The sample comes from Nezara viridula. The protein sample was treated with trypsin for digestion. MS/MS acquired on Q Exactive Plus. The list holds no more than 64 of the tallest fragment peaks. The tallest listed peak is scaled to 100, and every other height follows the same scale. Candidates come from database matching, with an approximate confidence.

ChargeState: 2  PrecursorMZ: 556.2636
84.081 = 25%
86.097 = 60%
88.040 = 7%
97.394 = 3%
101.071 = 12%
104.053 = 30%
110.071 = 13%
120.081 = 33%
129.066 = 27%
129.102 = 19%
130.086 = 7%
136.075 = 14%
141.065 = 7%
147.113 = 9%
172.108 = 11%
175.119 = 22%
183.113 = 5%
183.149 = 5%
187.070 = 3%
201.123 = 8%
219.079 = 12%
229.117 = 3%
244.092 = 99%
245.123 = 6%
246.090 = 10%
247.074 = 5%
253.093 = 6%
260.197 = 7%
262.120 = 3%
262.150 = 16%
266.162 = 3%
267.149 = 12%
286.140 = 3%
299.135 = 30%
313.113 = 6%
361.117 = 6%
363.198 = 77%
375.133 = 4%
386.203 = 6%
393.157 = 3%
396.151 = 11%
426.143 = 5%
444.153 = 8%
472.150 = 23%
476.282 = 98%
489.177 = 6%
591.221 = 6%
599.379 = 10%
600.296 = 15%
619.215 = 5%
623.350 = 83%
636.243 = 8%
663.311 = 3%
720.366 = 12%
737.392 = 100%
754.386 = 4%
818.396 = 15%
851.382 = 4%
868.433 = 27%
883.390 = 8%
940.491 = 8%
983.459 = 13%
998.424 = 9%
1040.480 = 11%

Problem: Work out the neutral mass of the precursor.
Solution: 1110.513 Da, obtained as 2 × (m/z − 1.00728).

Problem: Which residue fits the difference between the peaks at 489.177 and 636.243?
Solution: The two peaks differ by 147.066; this matches phenylalanine (F), residue mass 147.068.

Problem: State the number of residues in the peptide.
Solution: Peptide length = 10 residues.

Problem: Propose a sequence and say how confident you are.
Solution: {"AGDMNFITSR": "confident"}

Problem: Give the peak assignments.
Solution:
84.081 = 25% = ?
86.097 = 60% = immonium L/I
88.040 = 7% = immonium D
97.394 = 3% = ?
101.071 = 12% = a2
104.053 = 30% = immonium M
110.071 = 13% = ?
120.081 = 33% = immonium F
129.066 = 27% = b2
129.102 = 19% = ?
130.086 = 7% = ?
136.075 = 14% = ?
141.065 = 7% = ?
147.113 = 9% = ?
172.108 = 11% = ?
175.119 = 22% = y1
183.113 = 5% = ?
183.149 = 5% = ?
187.070 = 3% = ?
201.123 = 8% = ?
219.079 = 12% = int(DM-CO)
229.117 = 3% = ?
244.092 = 99% = b3
245.123 = 6% = y2-NH3
246.090 = 10% = int(MN)
247.074 = 5% = int(DM)
253.093 = 6% = ?
260.197 = 7% = ?
262.120 = 3% = int(NF)
262.150 = 16% = y2
266.162 = 3% = ?
267.149 = 12% = ?
286.140 = 3% = ?
299.135 = 30% = ?
313.113 = 6% = ?
361.117 = 6% = int(DMN)
363.198 = 77% = y3
375.133 = 4% = b4
386.203 = 6% = ?
393.157 = 3% = int(MNF)
396.151 = 11% = ?
426.143 = 5% = ?
444.153 = 8% = ?
472.150 = 23% = b5-NH3
476.282 = 98% = y4
489.177 = 6% = b5
591.221 = 6% = ?
599.379 = 10% = ?
600.296 = 15% = ?
619.215 = 5% = b6-NH3
623.350 = 83% = y5
636.243 = 8% = b6
663.311 = 3% = ?
720.366 = 12% = y6-NH3
737.392 = 100% = y6
754.386 = 4% = ?
818.396 = 15% = ?
851.382 = 4% = ?
868.433 = 27% = y7
883.390 = 8% = ?
940.491 = 8% = ?
983.459 = 13% = y8
998.424 = 9% = ?
1040.480 = 11% = y9

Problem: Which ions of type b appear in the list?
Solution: b2, b3, b4, b5 and b6.

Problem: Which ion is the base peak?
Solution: m/z 737.392 corresponds to y6, i.e. the last 6 residues (NFITSR), charge 1+.

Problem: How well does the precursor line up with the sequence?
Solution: Calculation gives m/z 556.2637, hence an error of -0.1 ppm.